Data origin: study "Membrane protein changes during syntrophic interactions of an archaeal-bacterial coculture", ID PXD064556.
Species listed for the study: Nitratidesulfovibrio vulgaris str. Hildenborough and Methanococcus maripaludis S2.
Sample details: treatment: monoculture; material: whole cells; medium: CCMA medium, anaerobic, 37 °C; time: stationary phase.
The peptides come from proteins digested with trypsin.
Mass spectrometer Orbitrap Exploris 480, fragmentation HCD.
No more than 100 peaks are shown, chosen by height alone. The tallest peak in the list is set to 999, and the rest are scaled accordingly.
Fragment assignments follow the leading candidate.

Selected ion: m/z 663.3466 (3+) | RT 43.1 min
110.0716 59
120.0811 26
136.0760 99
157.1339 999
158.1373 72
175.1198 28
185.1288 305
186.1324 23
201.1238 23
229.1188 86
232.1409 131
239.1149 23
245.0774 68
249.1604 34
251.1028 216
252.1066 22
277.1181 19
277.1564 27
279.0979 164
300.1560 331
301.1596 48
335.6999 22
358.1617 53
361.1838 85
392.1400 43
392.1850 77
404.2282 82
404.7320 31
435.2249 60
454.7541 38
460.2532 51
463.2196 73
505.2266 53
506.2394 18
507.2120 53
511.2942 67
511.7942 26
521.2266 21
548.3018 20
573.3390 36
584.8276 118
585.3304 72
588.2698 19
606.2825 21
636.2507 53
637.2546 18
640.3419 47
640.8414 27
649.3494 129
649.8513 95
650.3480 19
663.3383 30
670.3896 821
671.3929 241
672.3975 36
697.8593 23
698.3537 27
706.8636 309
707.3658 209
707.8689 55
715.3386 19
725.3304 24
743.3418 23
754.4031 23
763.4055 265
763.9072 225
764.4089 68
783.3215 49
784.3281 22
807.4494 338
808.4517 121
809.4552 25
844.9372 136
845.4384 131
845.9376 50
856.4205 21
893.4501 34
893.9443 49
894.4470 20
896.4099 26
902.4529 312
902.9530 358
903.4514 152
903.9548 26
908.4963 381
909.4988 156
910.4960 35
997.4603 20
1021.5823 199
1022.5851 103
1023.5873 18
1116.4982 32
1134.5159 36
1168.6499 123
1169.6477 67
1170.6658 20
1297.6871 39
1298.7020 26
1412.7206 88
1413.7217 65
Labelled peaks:
110.07 immonium H
120.08 immonium F
136.08 immonium Y
157.13 a2
158.14 a2 M+1
175.12 y1
185.13 b2
186.13 b2 M+1
201.12 int ID-CO
229.12 int ID
232.14 y2
239.11 int TH
245.08 int DE
249.16 int YL-CO
251.10 int DY-CO
252.11 int DY-CO M+1
277.12 int EF
277.16 int YL
279.10 int DY
300.16 b3
301.16 b3 M+1
335.70 y6++
358.16 int LDE
361.18 y3
392.19 int IDY
404.23 y7++
404.73 y7++ M+1
435.22 a4
454.75 y8++
460.25 y4
463.22 b4
505.23 int LDEF
507.21 int DYLD
511.29 y9++
511.79 y9++ M+1
521.23 int YLDE
573.34 y5
584.83 y10++
585.33 y10++ M+1
640.34 y11-H2O++
640.84 y11-H2O++ M+1
649.35 y11++
649.85 y11++ M+1
650.35 y11++ M+2
670.39 y6
671.39 y6 M+1
672.40 y6 M+2
697.86 y12-H2O++
698.35 y12-NH3++
706.86 y12++
707.37 y12++ M+1
707.87 y12++ M+2
754.40 y13-H2O++
763.41 y13++
763.91 y13++ M+1
764.41 y13++ M+2
807.45 y7
808.45 y7 M+1
809.46 y7 M+2
844.94 y14++
845.44 y14++ M+1
845.94 y14++ M+2
893.45 y15-H2O++
893.94 y15-NH3++
894.45 y15-NH3++ M+1
902.45 y15++
902.95 y15++ M+1
903.45 y15++ M+2
903.95 y15++ M+3
908.50 y8
909.50 y8 M+1
910.50 y8 M+2
1021.58 y9
1022.59 y9 M+1
1023.59 y9 M+2
1168.65 y10
1169.65 y10 M+1
1297.69 y11
1412.72 y12
1413.72 y12 M+1
Shortlist:
1. AIDYLDEFLTHPLVEGR: near certain, 99%
Modified residues: none
Chemical formula: C91H138N22O28
Precursor error: +6.5 ppm
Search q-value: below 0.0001
From protein: Digeranylgeranylglycerophospholipid reductase (MMP0388, Q6M083)
Protein's organism: Methanococcus maripaludis
Measured neutral mass: 1987.018 Da